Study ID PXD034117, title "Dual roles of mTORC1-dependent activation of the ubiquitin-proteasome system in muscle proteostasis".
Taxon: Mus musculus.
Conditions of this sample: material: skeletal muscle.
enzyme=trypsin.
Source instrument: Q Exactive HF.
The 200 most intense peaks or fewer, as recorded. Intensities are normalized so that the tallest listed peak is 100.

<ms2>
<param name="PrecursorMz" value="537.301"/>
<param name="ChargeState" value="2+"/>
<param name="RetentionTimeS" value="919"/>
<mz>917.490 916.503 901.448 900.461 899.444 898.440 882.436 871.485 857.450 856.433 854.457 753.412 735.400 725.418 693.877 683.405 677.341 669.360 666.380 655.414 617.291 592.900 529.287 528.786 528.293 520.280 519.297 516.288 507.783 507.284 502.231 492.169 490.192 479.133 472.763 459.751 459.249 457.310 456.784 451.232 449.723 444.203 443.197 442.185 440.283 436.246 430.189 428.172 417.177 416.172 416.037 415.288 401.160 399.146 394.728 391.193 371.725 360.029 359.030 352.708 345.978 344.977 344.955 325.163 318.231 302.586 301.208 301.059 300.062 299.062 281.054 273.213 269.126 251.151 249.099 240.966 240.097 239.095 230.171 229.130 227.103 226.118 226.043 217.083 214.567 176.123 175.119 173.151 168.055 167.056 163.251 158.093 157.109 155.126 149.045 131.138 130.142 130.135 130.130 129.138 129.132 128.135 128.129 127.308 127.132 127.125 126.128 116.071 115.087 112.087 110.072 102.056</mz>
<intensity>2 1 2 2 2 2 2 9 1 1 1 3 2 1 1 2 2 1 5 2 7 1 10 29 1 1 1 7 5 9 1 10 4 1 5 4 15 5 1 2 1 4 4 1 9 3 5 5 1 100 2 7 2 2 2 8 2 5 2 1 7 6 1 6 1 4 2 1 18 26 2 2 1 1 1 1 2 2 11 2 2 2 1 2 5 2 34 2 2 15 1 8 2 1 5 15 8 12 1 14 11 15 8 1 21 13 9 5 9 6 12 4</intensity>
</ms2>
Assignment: [+229.1629]-ARPESER, favoured
Fragment annotation:
y1 175.119
precursor-NH3(2+) 528.786
reporter 127.132
reporter 131.138
reporter 128.135
reporter 129.138
reporter 127.125
reporter 130.135
whole tag 230.171
reporter 129.132
precursor-NH3(2+) 13C 529.287
reporter 126.128
b2-NH3 440.283
reporter 130.142
y3 391.193
reporter 128.129
y1-NH3 158.093
y5 617.291
imm(R-NH3) 112.087
b4-NH3 666.380
b2 457.310
imm(E) 102.056
b5-NH3 753.412
y1-H2O 157.109
b4 683.405
a1 273.213
a4 655.414
y1 13C 176.123
b1 301.208
reporter 130.130
y4-H2O 502.231
precursor-H2O(2+) 528.293